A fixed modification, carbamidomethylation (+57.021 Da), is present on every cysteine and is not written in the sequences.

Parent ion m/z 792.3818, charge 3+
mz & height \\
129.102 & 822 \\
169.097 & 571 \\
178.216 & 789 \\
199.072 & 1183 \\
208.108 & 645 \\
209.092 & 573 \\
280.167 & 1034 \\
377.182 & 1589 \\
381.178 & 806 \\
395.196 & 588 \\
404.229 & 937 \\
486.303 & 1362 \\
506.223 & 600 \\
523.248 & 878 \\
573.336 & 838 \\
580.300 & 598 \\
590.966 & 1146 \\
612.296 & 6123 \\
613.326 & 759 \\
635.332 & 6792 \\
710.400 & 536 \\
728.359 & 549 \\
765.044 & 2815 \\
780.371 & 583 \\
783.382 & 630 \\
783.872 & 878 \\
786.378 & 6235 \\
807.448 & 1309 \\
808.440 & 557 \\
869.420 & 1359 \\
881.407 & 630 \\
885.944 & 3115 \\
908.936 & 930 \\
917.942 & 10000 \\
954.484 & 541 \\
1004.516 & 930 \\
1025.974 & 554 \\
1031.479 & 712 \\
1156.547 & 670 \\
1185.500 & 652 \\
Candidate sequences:
#1 QPVSEPPADQVASDM(+15.99)PHSPTLR (confidence 90%)
Mods: oxidation on M15
Molecular formula: C100H159N29O36S
Calculated monoisotopic mass: 2374.1223 Da
Precursor error: +0.5 ppm
Ions assigned: int PA = 169.10 | b2-H2O = 208.11 | b2-NH3 = 209.09 | int PPAD = 381.18 | b4-NH3 = 395.20 | y7++ = 404.23 | y4 = 486.30 | b5-H2O = 523.25 | y5 = 573.34 | y6 = 710.40 | precursor-H2O+++ = 786.38 | y7 = 807.45 | y7 isotope = 808.44 | y16++ = 869.42 | y17-CH4SO++ = 885.94 | y17-H2O++ = 908.94 | y17++ = 917.94 | y8 = 954.48 | y19++ = 1025.97 | b10-H2O = 1031.48 | y10 = 1156.55

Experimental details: The sample: run type: standard; material: synthetic tryptic peptide pool. The spectra come from Orbitrap Fusion ETD, and fragmentation was by HCD. These are synthetic peptides, not a digest.